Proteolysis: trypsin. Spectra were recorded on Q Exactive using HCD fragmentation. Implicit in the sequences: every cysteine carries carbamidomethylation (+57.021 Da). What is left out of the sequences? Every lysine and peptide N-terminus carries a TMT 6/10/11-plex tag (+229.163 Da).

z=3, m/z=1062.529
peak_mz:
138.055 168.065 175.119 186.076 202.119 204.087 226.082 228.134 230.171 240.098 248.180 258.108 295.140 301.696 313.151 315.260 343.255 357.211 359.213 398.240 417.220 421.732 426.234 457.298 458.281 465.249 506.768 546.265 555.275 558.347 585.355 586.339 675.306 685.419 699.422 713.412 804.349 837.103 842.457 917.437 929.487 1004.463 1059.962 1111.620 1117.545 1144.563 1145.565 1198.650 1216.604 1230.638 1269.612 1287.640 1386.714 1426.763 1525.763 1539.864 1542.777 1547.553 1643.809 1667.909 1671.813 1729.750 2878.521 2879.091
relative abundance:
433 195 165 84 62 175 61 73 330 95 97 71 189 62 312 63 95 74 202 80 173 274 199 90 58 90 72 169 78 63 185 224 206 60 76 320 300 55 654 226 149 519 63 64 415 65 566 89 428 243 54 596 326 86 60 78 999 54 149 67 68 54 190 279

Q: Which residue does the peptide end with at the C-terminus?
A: The residue is arginine (R).

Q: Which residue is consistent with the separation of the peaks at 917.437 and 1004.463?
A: Gap: 87.026 | Match: serine (S) | Residue mass: 87.032

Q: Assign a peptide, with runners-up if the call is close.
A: INQQESTDAAVQEPSQLISLEEENQR (almost certain, 99%)

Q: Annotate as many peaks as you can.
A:
- 175.119: y1
- 228.134: internal VQ
- 230.171: cleaved tag
- 240.098: internal QE-18
- 258.108: internal QE
- 295.140: internal PSQ-18
- 313.151: internal PSQ
- 315.260: a1
- 343.255: b1
- 417.220: y3
- 426.234: internal PSQL
- 457.298: b2
- 546.265: y4
- 585.355: b3
- 675.306: y5
- 685.419: a4
- 713.412: b4
- 804.349: y6
- 842.457: b5
- 917.437: y7
- 929.487: b6
- 1004.463: y8
- 1117.545: y9
- 1145.565: b8
- 1216.604: b9
- 1230.638: y10
- 1287.640: b10
- 1386.714: b11
- 1525.763: y13-17
- 1542.777: y13
- 1643.809: b13
- 1671.813: y14